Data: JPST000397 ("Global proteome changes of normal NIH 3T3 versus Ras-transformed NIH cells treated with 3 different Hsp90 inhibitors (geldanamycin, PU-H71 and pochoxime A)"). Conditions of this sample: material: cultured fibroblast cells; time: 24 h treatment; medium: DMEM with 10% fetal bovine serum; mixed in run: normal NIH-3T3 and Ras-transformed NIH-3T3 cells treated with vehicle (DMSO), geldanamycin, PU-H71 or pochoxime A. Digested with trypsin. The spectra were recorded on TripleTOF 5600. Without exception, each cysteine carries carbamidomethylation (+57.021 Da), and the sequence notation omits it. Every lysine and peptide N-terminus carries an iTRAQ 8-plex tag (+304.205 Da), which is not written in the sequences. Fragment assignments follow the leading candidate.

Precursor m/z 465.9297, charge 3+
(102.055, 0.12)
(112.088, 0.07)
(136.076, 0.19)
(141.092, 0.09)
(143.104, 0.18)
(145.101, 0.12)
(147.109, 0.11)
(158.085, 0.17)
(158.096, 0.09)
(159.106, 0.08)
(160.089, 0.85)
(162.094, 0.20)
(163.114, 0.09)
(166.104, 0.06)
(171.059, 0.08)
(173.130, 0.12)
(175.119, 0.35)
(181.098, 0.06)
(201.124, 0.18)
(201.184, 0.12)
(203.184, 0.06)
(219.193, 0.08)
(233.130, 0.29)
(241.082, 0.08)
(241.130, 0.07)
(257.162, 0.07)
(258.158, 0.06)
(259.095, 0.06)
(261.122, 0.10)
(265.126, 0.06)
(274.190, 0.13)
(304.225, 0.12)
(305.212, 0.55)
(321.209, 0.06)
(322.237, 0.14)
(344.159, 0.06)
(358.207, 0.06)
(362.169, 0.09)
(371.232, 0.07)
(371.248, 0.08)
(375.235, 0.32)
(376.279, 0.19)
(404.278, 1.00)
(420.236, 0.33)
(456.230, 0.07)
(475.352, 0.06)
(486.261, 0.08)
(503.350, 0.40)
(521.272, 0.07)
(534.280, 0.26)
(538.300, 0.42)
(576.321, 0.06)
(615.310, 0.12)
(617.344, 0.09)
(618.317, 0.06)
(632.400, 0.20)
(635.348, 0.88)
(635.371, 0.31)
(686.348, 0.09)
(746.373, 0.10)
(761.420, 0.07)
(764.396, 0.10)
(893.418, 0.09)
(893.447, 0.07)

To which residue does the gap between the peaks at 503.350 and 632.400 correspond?
The spacing comes out at 129.050. That corresponds to glutamate (E), residue mass 129.043.

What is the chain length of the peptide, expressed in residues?
Residue count: 9.

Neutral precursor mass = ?
The m/z less the proton mass (1.00728), all multiplied by 3, is 1394.767 Da.

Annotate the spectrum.
- 175.119: y_1
- 274.190: y_2
- 375.235: y_3
- 538.300: y_4
- 635.348: y_5
- 764.396: y_6
- 893.447: y_7
- 404.278: b_1
- 503.350: b_2
- 632.400: b_3
- 761.420: b_4
- 257.162: y_2-NH3
- 358.207: y_3-NH3
- 521.272: y_4-NH3
- 617.344: y_5-H2O
- 618.317: y_5-NH3
- 746.373: y_6-H2O
- 376.279: a_1
- 475.352: a_2
- 173.130: int. TV-CO
- 201.124: int. TV
- 233.130: int. PY-CO
- 241.082: int. EE-H2O
- 259.095: int. EE
- 261.122: int. PY
- 344.159: int. PYT-H2O
- 362.169: int. PYT
- 102.055: imm. E
- 112.088: imm. R-NH3
- 136.076: imm. Y
- 305.212: tag ion

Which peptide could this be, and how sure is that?
VVEEPYTVR (prob. 99%)